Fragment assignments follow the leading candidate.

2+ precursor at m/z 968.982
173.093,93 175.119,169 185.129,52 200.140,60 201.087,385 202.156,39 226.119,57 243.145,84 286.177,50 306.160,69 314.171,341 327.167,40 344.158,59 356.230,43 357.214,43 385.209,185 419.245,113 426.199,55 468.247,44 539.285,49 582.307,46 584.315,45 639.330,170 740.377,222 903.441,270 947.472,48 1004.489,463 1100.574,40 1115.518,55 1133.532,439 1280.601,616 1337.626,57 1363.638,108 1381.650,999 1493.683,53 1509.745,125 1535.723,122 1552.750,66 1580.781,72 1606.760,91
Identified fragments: 175.12 [y(1) +R], 306.16 [y(2) +M], 419.25 [y(3) +L], 582.31 [y(4) +Y], 639.33 [y(5) +G], 740.38 [y(6) +T], 903.44 [y(7) +Y], 1004.49 [y(8) +T], 1133.53 [y(9) +E], 1280.60 [y(10) +F], 1381.65 [y(11) +T], 1552.75 [y(12) +K(carb)], 201.09 [b(2) +AE], 314.17 [b(3) +I], 385.21 [b(4) +A], 1115.52 [y(9)-H2O], 1363.64 [y(11)-H2O], 1535.72 [y(12)-NH3], 1606.76 [y(13)-NH3], 539.29 [b(5)-NH3], 173.09 [a(2)], 286.18 [a(3)], 357.21 [a(4)], 185.13 [int. IA], 243.15 [int. AK(carb)], 356.23 [int. IAK(carb)]
Sequence: AEIAK(carb)TFETYTGYLMR
Conf.: 0.90
Modifications: carbamylation on K5
Chemical formula: C87H133N21O27S
Share of listed intensity explained: 87%
Protein's organism: Candidatus Nitrospira

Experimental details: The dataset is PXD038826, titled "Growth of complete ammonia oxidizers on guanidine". In terms of species, the sample is from Candidatus Nitrospira inopinata. Enzymatic digestion was performed using trypsin. Spectra were recorded on Q Exactive HF using HCD fragmentation.